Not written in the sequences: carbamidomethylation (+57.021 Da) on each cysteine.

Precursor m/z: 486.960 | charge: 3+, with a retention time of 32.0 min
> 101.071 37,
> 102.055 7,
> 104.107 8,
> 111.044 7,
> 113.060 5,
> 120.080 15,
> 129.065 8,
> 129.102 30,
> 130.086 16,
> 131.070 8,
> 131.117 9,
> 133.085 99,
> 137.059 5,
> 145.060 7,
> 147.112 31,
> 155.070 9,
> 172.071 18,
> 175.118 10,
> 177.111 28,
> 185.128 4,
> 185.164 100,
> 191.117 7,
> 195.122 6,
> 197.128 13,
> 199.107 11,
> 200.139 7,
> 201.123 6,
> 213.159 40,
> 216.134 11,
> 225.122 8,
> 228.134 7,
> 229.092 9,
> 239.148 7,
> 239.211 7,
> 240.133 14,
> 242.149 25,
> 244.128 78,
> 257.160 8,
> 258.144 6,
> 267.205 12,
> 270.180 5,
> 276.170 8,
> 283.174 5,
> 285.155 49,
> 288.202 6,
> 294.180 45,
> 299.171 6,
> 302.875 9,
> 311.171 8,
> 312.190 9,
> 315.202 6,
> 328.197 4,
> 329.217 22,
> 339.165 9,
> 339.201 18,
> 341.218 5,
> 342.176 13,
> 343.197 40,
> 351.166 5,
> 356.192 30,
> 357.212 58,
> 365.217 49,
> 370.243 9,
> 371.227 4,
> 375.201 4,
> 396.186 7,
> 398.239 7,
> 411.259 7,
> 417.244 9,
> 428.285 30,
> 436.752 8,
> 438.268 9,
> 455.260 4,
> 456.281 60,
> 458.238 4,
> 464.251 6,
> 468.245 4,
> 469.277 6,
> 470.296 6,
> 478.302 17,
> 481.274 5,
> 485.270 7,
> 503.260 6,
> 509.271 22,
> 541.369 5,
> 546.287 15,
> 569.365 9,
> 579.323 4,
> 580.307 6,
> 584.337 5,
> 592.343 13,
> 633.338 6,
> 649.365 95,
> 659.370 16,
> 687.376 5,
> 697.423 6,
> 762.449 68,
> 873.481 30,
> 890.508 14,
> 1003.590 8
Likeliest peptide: VISGVLQLGNIAFK, probability 99%
Modifications: none
Calculated monoisotopic mass: 1457.8606 Da
Intensity explained: 65%
Protein: Myosin-9 (Myh9, Q8VDD5)
Residues: 342-355
Taxon: Mus musculus
Residues the ladder does not order: V1-I2, S3-G4
Annotated peaks:
101.071,imm(Q)
120.080,imm(F)
129.102,y1-H2O
130.086,y1-NH3
145.060,internal SG
147.112,y1
172.071,internal GN
185.128,internal IA
185.164,a2
200.139,internal NI-CO
201.123,internal IS
213.159,b2
228.134,internal NI
240.133,internal ISG-H2O
242.149,internal LQ
244.128,internal SGV
258.144,internal ISG
270.180,internal GVL
276.170,y2-H2O
285.155,internal LGN
294.180,y2
299.171,internal QLG
329.217,a4
339.201,b4-H2O
341.218,internal VLQ
356.192,internal GNIA
357.212,b4
365.217,y3
398.239,internal GVLQ
428.285,a5
438.268,b5-H2O
456.281,b5
478.302,y4
541.369,a6
569.365,b6
592.343,y5
649.365,y6
697.423,b7
762.449,y7
873.481,y8-NH3
890.508,y8
1003.590,y9

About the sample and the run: The sample material stems from Mus musculus. Experimental condition: genotype: wild type; treatment: anti-MCCA antibody pull-down. The digest was prepared with trypsin. Spectra were acquired by HCD fragmentation; the instrument was Q Exactive.